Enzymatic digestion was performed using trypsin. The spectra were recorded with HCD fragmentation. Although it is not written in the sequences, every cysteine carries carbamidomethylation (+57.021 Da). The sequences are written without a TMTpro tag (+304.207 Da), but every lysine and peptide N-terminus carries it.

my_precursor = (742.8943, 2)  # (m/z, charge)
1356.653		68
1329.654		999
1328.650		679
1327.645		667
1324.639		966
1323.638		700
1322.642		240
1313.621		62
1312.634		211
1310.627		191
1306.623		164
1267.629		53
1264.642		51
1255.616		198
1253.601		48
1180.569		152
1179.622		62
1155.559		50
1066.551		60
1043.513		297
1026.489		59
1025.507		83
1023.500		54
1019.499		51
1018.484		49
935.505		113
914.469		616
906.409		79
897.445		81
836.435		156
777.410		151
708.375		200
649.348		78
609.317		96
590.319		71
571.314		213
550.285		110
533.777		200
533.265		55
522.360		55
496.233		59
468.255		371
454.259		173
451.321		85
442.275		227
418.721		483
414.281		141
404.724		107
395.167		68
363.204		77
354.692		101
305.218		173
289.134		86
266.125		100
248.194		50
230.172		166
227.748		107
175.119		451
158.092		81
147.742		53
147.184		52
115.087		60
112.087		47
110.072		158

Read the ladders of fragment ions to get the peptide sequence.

The precursor is at m/z 742.8943, its charge is 2+, and its neutral mass is 1483.774 Da.

Start at 19.018 (water plus a proton) and follow the y series from the C-terminus:
y1 175.119: +156.101 = R
y 550.285: +375.166 = a gap that this step does not resolve
y 649.348: +99.063 = V
y 777.410: +128.062 = Q
y 914.469: +137.059 = H
y 1043.513: +129.044 = E
Final y -> MH+: 441.27 = H with the terminal +304.21

In the b series, reading runs from the N-terminus and begins at a proton (1.007):
b1 442.275: +441.268 = H with the terminal +304.21
b2 571.314: +129.039 = E
b3 708.375: +137.061 = H
b4 836.435: +128.060 = Q
b5 935.505: +99.070 = V
b6 1066.551: +131.046 = M
b7 1179.622: +113.071 = L/I
Taking water and the last b ion from MH+ leaves 287.15 = a gap that could be M + R

Given the precursor mass, the b ion at 1179.622 and the y ion at 175.119 break bonds that are 131.05 apart: M

Match = HEHQVMLMR, mass (calc.) = 1483.771 Da. The masses do not tell L from I, so that choice is not read from the ladders.

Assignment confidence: 99%
Annotated peaks: 914.469 y7 | 418.721 b4++ | 175.119 y1 | 468.255 b5++ | 1043.513 y8 | 442.275 b1 | 571.314 b2 | 533.777 b6++ | 708.375 b3 | 110.072 imm. H | 836.435 b4 | 777.410 y6 | 414.281 a1 | 935.505 b5 | 550.285 y4 | 289.134 y2-NH3 | 1025.507 y8-H2O | 897.445 y7-NH3 | 158.092 y1-NH3 | 649.348 y5 | 590.319 b7++ | 395.167 int EHQ | 1179.622 b7 | 1066.551 b6 | 496.233 int HQVM | 1026.489 y8-NH3 | 533.265 y4-NH3 | 112.087 imm. R-NH3